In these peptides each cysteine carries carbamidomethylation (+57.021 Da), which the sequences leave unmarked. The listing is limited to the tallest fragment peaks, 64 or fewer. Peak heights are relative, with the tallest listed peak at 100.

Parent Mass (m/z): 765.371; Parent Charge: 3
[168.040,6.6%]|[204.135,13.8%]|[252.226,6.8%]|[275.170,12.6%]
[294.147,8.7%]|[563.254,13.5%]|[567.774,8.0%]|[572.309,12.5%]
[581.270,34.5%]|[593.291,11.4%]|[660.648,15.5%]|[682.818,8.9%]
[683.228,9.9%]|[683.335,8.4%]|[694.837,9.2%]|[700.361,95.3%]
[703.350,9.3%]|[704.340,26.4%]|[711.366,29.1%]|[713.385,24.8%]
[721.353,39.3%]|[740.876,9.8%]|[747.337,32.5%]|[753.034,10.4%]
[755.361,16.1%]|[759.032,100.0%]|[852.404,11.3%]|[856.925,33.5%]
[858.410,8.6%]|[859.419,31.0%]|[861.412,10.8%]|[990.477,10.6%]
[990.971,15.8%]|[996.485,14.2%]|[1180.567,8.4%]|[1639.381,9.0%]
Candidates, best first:
1. EGKHEPVQPSAHHSAEPAEAGK at M+1 | probable, 90%
Formula: C97H149N31O34
Calculated monoisotopic mass: 2292.0883 Da
Intensity explained: 44%
Bond coverage: 7 of 21
Source protein: Methyl-CpG-binding protein 2 (MECP2, P51608)
Protein positions: 40-61
Taxon: Homo sapiens
Peak identities:
204.135,y2
275.170,y3
563.254,b5-H2O
572.309,y6
581.270,b5
683.335,y7-H2O
694.837,y14²⁺
755.361,y8-NH3
759.032,precursor-H2O³⁺
852.404,b16-H2O²⁺
856.925,y17²⁺
859.419,y9
861.412,b16²⁺
996.485,y10

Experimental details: The sample derives from Homo sapiens. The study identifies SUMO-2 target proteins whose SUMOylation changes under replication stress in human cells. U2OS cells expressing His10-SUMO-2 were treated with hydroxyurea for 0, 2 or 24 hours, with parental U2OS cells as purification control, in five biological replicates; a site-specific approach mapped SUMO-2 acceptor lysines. Conditions of this sample: strain: U2OS; treatment: hydroxyurea; time: 24 h; extract: His10-SUMO-2 conjugate purification (denaturing). Proteins were cut into peptides with trypsin. Fragmented using HCD.